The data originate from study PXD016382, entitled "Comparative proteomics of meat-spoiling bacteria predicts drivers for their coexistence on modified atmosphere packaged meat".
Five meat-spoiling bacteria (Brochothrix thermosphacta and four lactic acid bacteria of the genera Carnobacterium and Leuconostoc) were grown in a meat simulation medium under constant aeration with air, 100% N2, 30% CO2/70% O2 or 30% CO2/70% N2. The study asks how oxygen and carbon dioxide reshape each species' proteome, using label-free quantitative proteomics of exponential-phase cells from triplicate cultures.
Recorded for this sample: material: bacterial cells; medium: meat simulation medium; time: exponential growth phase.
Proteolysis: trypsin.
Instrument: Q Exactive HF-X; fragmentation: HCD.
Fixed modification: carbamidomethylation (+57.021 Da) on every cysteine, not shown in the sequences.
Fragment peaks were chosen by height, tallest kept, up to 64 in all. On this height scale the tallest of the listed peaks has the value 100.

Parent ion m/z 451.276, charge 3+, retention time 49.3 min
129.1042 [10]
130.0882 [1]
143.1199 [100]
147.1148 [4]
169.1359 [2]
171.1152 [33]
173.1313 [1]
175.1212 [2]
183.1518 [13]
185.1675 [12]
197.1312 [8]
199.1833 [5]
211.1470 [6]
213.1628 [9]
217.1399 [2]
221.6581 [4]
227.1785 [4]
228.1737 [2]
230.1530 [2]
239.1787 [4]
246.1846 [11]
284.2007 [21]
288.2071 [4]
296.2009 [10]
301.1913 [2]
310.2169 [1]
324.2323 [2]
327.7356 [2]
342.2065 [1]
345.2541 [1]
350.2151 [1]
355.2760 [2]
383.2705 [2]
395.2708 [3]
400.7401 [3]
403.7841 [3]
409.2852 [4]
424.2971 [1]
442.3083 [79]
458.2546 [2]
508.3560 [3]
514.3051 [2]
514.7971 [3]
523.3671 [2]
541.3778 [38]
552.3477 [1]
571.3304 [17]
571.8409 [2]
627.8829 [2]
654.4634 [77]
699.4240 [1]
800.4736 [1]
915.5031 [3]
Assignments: y1 175.12; a2 183.15; b2 211.15; y2 288.21; b3 324.23; y6^2 350.22; y7^2 400.74; y8^2 458.25; y4 514.31; y9^2 514.80; b5 552.35; y5 571.33; y11^2 627.88; y6 699.42; y7 800.47; y8 915.50
Proposed sequence: PILLDTKGPEIR [good]
Molecular formula: C61H106N16O18
Calculated monoisotopic mass: 1350.7871 Da
Cleavages seen: 10 of 11
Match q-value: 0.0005
Species: Brochothrix thermosphacta
Observed mass: 1350.806 Da
Specificity: one end was not made by the enzyme